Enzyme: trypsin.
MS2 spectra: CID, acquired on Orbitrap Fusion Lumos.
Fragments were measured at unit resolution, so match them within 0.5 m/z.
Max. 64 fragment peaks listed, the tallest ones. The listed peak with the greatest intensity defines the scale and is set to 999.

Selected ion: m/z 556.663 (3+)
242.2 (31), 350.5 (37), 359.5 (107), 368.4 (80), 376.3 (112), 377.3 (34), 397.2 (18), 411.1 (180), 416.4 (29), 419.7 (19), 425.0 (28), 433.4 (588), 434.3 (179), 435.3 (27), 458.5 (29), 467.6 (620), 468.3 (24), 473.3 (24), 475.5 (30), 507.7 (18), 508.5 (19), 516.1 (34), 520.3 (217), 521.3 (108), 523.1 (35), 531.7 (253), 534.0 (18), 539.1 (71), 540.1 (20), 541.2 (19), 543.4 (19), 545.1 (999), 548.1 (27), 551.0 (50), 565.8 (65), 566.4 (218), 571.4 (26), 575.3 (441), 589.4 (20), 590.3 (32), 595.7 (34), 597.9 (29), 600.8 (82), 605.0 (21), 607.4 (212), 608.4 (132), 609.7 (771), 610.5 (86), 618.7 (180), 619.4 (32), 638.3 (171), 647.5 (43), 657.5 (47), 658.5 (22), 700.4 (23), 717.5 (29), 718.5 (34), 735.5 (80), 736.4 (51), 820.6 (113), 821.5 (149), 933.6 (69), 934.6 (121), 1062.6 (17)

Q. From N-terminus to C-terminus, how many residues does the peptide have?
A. Peptide length = 11 residues.

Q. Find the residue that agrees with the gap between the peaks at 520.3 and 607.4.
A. It works out to 87.1, which fits serine (S) (residue mass 87.0).

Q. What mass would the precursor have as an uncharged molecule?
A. Result 1666.967 Da; calc: (m/z − 1.00728) × 3.

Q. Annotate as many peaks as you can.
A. 376.3: y1 +K[TMT6plex], 433.4: y2 +G, 520.3: y3 +S, 607.4: y4 +S, 735.5: y5 +Q, 368.4: y5²⁺, 425.0: y6²⁺ +L, 657.5: b4, 820.6: b5 +Y, 411.1: b5²⁺, 933.6: b6 +L, 467.6: b6²⁺, 531.7: b7²⁺ +Q, 575.3: b8²⁺ +S, 618.7: b9²⁺ +S, 589.4: y4-H2O, 717.5: y5-H2O, 718.5: y5-NH3, 359.5: y5-H2O²⁺, 609.7: b9-H2O²⁺, 377.3: y1+i, 434.3: y2+i, 658.5: b4+i

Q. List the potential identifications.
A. {"[TMT6plex]-TVLNYLQSSGK[TMT6plex]": "99%"}

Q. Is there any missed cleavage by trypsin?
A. Zero missed sites.

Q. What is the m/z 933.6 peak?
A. Ion b6 is the peak at m/z 933.6: the first 6 residues (TVLNYL), charge 1+.